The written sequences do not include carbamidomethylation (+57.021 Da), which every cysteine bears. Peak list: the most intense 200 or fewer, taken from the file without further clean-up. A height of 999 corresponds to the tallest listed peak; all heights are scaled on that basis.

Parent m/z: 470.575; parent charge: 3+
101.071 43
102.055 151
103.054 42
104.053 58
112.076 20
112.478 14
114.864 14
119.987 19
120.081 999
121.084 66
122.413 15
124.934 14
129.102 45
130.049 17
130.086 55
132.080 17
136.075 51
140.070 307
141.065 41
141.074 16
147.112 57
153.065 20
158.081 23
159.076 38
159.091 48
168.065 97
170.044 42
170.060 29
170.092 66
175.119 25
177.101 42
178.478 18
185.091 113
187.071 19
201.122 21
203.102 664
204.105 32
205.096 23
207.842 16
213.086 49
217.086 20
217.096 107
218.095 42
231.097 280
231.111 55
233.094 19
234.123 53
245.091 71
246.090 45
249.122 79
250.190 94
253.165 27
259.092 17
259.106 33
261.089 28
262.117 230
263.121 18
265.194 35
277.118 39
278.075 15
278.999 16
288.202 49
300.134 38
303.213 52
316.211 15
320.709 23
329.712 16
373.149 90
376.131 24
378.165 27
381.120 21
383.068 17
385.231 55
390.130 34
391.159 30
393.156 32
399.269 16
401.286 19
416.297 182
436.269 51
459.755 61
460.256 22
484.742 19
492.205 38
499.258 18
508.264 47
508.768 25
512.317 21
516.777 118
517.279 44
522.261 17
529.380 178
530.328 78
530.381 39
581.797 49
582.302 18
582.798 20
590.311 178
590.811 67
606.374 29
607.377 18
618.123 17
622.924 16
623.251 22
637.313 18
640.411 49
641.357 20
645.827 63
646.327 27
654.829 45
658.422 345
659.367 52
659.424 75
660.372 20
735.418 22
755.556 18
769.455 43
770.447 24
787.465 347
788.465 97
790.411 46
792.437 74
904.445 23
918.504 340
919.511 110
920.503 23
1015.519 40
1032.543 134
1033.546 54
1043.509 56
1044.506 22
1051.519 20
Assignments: 147.112 = y1 | 303.213 = y2 | 416.297 = y3 | 529.380 = y4 | 265.194 = y4++ | 658.422 = y5 | 329.712 = y5++ | 787.465 = y6 | 918.504 = y7 | 459.755 = y7++ | 1032.543 = y8 | 516.777 = y8++ | 590.311 = y9++ | 654.829 = y10++ | 231.097 = b2 | 378.165 = b3 | 492.205 = b4 | 623.251 = b5 | 129.102 = y1-H2O | 130.086 = y1-NH3 | 399.269 = y3-NH3 | 640.411 = y5-H2O | 320.709 = y5-H2O++ | 769.455 = y6-H2O | 385.231 = y6-H2O++ | 1015.519 = y8-NH3 | 508.264 = y8-NH3++ | 581.797 = y9-NH3++ | 645.827 = y10-H2O++ | 213.086 = b2-H2O | 203.102 = a2 | 218.095 = int NM-CO | 233.094 = int ME-CO | 234.123 = int FN-CO | 246.090 = int NM | 249.122 = int EF-CO | 259.092 = int EE | 259.106 = int EF-H2O | 261.089 = int ME | 262.117 = int FN | 277.118 = int EF | 373.149 = int EFN-H2O | 390.130 = int MEE | 391.159 = int EFN | 393.156 = int FNM | 512.317 = int EILR | 102.055 = immonium E | 104.053 = immonium M | 120.081 = immonium F | 121.084 = immonium F iso1 | 204.105 = a2 iso1 | 263.121 = int FN iso1 | 460.256 = y7++ iso1 | 508.768 = y8-NH3++ iso1 | 517.279 = y8++ iso1 | 530.381 = y4 iso1 | 582.302 = y9-NH3++ iso1 | 582.798 = y9-NH3++ iso2 | 590.811 = y9++ iso1 | 646.327 = y10-H2O++ iso1 | 659.424 = y5 iso1 | 788.465 = y6 iso1 | 919.511 = y7 iso1 | 1033.546 = y8 iso1
Proposed sequence: TEFNMEEILRK 0.99
Formula: C61H100N16O20S | Calculated monoisotopic mass: 1408.7021 Da | Cleavages seen: 10 of 10 | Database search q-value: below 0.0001

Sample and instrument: Conditions of this sample: organism: Arabidopsis thaliana; strain: Col-0; material: purified chloroplasts from rosette leaves; time: about 9 weeks after sowing; medium: potting mix, short day (10 h light); extract: PreOmics iST lysis, S-trap tryptic digest. Enzyme: trypsin. MS/MS on Q Exactive HF, fragmentation by HCD.